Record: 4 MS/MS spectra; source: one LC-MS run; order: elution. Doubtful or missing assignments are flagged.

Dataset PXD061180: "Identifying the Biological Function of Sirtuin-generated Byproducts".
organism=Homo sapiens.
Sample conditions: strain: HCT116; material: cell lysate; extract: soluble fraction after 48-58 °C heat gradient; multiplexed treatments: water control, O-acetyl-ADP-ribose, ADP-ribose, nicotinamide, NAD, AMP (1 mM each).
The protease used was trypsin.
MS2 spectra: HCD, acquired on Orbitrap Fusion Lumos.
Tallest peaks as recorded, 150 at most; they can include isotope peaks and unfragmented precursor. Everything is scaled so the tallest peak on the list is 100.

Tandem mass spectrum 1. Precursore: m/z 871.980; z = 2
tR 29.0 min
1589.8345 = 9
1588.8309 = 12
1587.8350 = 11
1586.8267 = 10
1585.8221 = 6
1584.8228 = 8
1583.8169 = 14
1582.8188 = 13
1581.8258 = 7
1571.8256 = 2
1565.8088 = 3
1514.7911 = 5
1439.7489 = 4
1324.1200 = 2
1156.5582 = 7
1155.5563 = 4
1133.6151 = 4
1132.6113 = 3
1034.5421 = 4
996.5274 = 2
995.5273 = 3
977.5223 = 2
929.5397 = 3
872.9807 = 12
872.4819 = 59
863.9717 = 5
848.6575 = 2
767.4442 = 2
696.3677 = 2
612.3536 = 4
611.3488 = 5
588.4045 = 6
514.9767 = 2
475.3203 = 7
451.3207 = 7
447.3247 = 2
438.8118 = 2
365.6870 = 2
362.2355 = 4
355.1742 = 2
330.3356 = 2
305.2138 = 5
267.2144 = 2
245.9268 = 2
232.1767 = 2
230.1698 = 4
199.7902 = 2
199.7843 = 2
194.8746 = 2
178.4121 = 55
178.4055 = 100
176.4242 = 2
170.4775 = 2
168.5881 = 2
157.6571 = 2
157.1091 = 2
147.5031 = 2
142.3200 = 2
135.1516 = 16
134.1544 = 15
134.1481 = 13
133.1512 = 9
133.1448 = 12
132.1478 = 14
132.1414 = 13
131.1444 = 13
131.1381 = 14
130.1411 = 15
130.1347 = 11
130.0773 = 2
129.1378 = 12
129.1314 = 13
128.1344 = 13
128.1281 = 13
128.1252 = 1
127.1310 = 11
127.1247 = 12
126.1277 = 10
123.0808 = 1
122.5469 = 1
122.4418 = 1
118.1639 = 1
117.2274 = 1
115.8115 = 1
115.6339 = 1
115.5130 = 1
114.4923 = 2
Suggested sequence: [TMTpro]-GLIC[Carbamidomethyl]GGNGVC[Carbamidomethyl]K[TMTpro]
Confidence: 90%
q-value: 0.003 | Species: Homo sapiens
Fragment assignments: 126.1277: reporter ion, 127.1247: reporter ion, 127.1310: reporter ion, 128.1252: reporter ion, 128.1281: reporter ion, 128.1344: reporter ion, 129.1314: reporter ion, 129.1378: reporter ion, 130.1347: reporter ion, 130.1411: reporter ion, 131.1381: reporter ion, 131.1444: reporter ion, 132.1414: reporter ion, 132.1478: reporter ion, 133.1448: reporter ion, 133.1512: reporter ion, 134.1481: reporter ion, 134.1544: reporter ion, 135.1516: reporter ion, 305.2138: whole tag, 362.2355: b1, 447.3247: a2, 451.3207: y1, 475.3203: b2, 588.4045: b3, 611.3488: y2, 612.3536: y2 M+1, 767.4442: y4, 995.5273: y7, 996.5274: y7 M+1, 1132.6113: b9, 1133.6151: b9 M+1, 1155.5563: y8

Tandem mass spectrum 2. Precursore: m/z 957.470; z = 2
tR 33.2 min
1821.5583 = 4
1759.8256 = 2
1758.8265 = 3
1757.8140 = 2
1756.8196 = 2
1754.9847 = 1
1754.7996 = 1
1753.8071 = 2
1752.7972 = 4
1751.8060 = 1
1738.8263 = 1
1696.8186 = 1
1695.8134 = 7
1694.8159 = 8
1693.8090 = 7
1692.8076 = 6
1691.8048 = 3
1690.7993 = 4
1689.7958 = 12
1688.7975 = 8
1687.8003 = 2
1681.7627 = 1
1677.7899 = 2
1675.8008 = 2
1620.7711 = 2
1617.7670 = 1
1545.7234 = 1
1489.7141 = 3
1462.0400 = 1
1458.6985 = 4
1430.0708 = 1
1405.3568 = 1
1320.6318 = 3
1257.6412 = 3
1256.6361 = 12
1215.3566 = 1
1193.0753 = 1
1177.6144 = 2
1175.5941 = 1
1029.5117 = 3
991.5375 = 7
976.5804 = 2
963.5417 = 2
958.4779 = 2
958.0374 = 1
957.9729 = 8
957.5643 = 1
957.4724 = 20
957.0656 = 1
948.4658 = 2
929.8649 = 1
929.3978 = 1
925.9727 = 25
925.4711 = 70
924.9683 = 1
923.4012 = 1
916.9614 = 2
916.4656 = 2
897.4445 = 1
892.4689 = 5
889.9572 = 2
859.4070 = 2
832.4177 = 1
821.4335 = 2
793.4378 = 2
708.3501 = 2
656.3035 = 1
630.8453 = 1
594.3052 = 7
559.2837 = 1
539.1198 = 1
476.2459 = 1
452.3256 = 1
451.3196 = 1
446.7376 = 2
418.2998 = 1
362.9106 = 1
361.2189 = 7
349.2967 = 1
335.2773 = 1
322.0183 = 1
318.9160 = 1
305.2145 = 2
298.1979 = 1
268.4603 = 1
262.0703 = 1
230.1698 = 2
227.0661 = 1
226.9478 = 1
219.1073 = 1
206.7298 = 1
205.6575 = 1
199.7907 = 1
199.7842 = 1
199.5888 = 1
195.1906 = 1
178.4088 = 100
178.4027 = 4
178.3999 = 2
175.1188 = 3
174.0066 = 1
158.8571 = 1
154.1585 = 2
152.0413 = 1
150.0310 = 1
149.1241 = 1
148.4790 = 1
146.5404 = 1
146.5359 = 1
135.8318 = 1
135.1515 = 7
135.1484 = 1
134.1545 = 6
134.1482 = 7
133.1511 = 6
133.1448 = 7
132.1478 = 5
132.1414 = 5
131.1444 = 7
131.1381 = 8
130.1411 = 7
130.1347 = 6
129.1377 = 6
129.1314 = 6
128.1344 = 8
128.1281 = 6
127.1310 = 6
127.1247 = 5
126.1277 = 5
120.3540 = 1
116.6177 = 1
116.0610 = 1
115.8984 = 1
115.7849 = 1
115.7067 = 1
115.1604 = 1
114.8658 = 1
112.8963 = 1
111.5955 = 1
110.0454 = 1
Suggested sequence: [TMTpro]-SSDGGIAVWNM[Oxidation]DVSR
Confidence: 90%
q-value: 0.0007 | Species: Homo sapiens
Fragment assignments: 126.1277: reporter ion, 127.1247: reporter ion, 127.1310: reporter ion, 128.1281: reporter ion, 128.1344: reporter ion, 129.1314: reporter ion, 129.1377: reporter ion, 130.1347: reporter ion, 130.1411: reporter ion, 131.1381: reporter ion, 131.1444: reporter ion, 132.1414: reporter ion, 132.1478: reporter ion, 133.1448: reporter ion, 133.1511: reporter ion, 134.1482: reporter ion, 134.1545: reporter ion, 135.1484: reporter ion, 135.1515: reporter ion, 175.1188: y1, 305.2145: whole tag, 361.2189: y3, 476.2459: y4, 559.2837: y5-CH4SO, 594.3052: b3, 708.3501: b5, 793.4378: a6, 821.4335: b6, 859.4070: y7-CH4SO, 892.4689: b7, 923.4012: y7, 925.4711: precursor-CH4SO^2+, 925.9727: precursor-CH4SO^2+ M+1, 948.4658: precursor-H2O^2+, 957.4724: precursor^2+, 957.9729: precursor^2+ M+1, 958.4779: y8-CH4SO, 963.5417: a8, 991.5375: b8, 1029.5117: y9-CH4SO, 1177.6144: b9, 1256.6361: y12-CH4SO, 1257.6412: y12-CH4SO M+1, 1320.6318: y12, 1458.6985: y14-CH4SO, 1489.7141: b12-CH4SO

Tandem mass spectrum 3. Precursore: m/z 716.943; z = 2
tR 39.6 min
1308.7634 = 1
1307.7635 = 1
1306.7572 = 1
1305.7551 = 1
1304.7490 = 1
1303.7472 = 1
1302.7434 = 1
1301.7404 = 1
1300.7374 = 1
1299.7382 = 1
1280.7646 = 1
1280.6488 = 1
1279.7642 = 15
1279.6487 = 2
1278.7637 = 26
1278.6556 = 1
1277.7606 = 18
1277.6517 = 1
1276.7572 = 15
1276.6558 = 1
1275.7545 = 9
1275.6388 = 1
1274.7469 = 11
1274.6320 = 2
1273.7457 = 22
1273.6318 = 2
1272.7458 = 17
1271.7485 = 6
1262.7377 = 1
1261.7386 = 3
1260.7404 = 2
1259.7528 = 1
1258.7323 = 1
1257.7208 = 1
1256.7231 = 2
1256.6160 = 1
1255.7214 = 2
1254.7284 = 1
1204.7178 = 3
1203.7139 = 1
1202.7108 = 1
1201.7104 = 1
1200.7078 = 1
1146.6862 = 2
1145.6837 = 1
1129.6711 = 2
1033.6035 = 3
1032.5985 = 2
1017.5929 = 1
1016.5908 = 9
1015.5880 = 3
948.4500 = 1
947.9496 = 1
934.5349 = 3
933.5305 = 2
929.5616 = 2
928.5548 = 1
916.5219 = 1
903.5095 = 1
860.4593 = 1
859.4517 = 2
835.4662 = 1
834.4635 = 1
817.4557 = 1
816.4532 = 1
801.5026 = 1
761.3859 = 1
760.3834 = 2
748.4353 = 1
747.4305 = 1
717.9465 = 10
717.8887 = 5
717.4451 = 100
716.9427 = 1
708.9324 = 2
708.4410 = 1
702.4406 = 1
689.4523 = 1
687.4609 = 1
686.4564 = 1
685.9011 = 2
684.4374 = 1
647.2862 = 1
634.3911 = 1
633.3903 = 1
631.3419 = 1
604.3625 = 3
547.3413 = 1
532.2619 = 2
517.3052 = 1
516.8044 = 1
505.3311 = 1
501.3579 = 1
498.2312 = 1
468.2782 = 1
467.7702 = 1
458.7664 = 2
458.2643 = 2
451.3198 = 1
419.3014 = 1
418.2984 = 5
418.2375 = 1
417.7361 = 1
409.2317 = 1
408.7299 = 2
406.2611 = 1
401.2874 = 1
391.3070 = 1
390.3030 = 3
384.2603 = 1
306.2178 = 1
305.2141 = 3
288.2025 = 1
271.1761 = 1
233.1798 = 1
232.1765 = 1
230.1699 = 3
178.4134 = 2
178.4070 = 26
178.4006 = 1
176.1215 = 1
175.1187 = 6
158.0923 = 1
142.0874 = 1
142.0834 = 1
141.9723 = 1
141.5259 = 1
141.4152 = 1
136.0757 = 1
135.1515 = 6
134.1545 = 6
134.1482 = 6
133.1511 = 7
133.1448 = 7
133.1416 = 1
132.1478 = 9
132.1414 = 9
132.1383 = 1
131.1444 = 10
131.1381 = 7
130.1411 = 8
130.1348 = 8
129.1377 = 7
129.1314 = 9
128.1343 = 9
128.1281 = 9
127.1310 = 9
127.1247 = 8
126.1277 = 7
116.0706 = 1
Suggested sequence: [TMTpro]-ISQNSVVIIR
Confidence: 90%
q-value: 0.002 | Species: Homo sapiens
Fragment assignments: 126.1277: reporter ion, 127.1247: reporter ion, 127.1310: reporter ion, 128.1281: reporter ion, 128.1343: reporter ion, 129.1314: reporter ion, 129.1377: reporter ion, 130.1348: reporter ion, 130.1411: reporter ion, 131.1381: reporter ion, 131.1444: reporter ion, 132.1383: reporter ion, 132.1414: reporter ion, 132.1478: reporter ion, 133.1416: reporter ion, 133.1448: reporter ion, 133.1511: reporter ion, 134.1482: reporter ion, 134.1545: reporter ion, 135.1515: reporter ion, 158.0923: y1-NH3, 175.1187: y1, 176.1215: y1 M+1, 271.1761: y2-NH3, 288.2025: y2, 305.2141: whole tag, 306.2178: whole tag M+1, 384.2603: y3-NH3, 390.3030: a1, 391.3070: a1 M+1, 401.2874: y3, 418.2984: b1, 419.3014: b1 M+1, 505.3311: b2, 633.3903: b3, 686.4564: y6, 716.9427: precursor^2+, 747.4305: b4, 816.4532: b5-H2O, 834.4635: b5, 835.4662: b5 M+1, 928.5548: y8, 933.5305: b6, 1015.5880: y9, 1032.5985: b7, 1145.6837: b8

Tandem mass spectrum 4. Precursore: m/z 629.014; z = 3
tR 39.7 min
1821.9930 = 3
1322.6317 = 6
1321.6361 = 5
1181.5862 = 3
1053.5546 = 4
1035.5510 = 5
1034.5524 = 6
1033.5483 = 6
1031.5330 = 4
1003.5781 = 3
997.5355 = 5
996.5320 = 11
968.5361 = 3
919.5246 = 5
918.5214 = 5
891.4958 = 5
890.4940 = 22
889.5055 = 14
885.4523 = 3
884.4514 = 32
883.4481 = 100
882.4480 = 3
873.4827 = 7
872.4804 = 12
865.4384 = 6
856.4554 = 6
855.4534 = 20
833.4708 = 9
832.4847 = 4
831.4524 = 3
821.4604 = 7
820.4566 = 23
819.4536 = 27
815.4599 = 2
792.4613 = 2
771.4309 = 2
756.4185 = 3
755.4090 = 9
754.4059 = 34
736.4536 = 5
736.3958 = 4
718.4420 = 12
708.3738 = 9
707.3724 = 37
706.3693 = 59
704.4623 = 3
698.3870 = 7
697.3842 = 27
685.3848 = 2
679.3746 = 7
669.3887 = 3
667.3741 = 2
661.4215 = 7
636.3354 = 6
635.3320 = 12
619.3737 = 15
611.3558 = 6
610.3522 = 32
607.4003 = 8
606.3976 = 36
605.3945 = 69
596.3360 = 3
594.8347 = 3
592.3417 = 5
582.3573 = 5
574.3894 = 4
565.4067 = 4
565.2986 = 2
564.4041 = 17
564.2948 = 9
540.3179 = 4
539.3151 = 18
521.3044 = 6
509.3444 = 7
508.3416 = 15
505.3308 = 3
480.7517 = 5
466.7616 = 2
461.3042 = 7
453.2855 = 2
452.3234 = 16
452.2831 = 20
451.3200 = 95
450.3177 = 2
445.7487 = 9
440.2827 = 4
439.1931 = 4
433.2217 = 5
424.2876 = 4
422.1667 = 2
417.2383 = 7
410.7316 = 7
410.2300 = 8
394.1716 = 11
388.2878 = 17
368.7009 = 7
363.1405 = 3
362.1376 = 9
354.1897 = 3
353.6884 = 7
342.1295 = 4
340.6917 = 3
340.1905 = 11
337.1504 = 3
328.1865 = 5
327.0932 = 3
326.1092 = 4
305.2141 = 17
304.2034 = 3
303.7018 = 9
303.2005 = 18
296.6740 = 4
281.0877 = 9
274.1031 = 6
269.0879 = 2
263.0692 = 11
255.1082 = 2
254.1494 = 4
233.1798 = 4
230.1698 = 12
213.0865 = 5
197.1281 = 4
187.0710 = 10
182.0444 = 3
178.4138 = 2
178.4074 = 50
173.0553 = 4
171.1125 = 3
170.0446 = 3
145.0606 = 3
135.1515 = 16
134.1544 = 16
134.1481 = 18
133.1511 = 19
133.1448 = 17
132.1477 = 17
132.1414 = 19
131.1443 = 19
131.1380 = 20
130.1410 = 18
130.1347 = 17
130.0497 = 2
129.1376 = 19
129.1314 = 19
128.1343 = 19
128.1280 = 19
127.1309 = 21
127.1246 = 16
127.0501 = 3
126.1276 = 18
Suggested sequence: [TMTpro]-FSASGELGNGN[Ammonia-loss]IK[TMTpro]
Confidence: 70%
Fragment assignments: 126.1276: reporter ion, 127.0501: int. SG-H2O, 127.1246: reporter ion, 127.1309: reporter ion, 128.1280: reporter ion, 128.1343: reporter ion, 129.1314: reporter ion, 129.1376: reporter ion, 130.1347: reporter ion, 130.1410: reporter ion, 131.1380: reporter ion, 131.1443: reporter ion, 132.1414: reporter ion, 132.1477: reporter ion, 133.1448: reporter ion, 133.1511: reporter ion, 134.1481: reporter ion, 134.1544: reporter ion, 135.1515: reporter ion, 145.0606: int. SG, 171.1125: int. LG, 187.0710: int. GE, 269.0879: int. NGN[Ammonia-loss], 274.1031: int. SGE, 305.2141: whole tag, 326.1092: int. GNGN[Ammonia-loss], 424.2876: a1, 451.3200: y1, 452.2831: b1, 452.3234: y1 M+1, 453.2855: b1 M+1, 521.3044: b2-H2O, 539.3151: b2, 540.3179: b2 M+1, 564.4041: y2, 565.4067: y2 M+1, 582.3573: a3, 592.3417: b3-H2O, 594.8347: y9^2+, 610.3522: b3, 611.3558: b3 M+1, 661.4215: y3, 669.3887: a4, 679.3746: b4-H2O, 697.3842: b4, 698.3870: b4 M+1, 718.4420: y4, 736.3958: b5-H2O, 754.4059: b5, 755.4090: b5 M+1, 756.4185: b5 M+2, 815.4599: y5-NH3, 832.4847: y5, 855.4534: a6, 856.4554: a6 M+1, 865.4384: b6-H2O, 872.4804: y6-NH3, 873.4827: y6-NH3 M+1, 883.4481: b6, 884.4514: b6 M+1, 885.4523: b6 M+2, 889.5055: y6, 968.5361: a7, 996.5320: b7, 997.5355: b7 M+1, 1053.5546: b8, 1321.6361: b11, 1322.6317: b11 M+1